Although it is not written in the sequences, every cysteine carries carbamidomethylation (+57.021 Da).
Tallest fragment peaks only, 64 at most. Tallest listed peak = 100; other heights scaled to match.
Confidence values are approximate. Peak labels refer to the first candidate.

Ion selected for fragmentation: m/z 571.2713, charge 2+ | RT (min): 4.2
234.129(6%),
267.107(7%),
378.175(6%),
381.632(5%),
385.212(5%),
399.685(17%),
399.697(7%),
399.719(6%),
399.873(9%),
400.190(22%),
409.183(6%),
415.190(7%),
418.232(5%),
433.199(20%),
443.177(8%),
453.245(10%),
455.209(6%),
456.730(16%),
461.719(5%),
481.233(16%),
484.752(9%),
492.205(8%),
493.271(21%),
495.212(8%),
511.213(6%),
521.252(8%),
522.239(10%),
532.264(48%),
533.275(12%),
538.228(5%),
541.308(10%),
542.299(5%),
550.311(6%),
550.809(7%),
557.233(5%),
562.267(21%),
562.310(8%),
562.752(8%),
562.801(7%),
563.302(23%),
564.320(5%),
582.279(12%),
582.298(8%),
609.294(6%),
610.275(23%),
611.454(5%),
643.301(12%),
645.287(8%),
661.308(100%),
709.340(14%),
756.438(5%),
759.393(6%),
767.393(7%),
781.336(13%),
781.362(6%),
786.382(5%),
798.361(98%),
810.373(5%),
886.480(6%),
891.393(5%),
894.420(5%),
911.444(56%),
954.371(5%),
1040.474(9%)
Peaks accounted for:
- y5, 661.308
- y6, 798.361
- y7, 911.444
- y4, 532.264
- b5, 610.275
- precursor-H2O(2+), 562.267
- y3, 433.199
- y6(2+), 399.685
- b4, 481.233
- b6, 709.340
- y6-NH3, 781.336
- a5, 582.279
- y5-H2O, 643.301
- int HEVE, 495.212
- precursor-NH3(2+), 562.752
- y3-H2O, 415.190
- int HE, 267.107
- y7-NH3, 894.420
Suggested sequence: TELHEVEER (prob. 0.65) or TEIHEVEER (prob. 0.30)
The sequence fits with Ile and with Leu.
Neutral mass: 1140.528 Da

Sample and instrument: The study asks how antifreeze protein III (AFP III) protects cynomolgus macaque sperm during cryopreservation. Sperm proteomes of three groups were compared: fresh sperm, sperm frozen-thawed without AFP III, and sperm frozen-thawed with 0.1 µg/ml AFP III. Recorded for this sample: organism: Macaca fascicularis; material: sperm. Peptides were generated by digestion with trypsin. Tandem mass spectra were obtained on timsTOF Pro.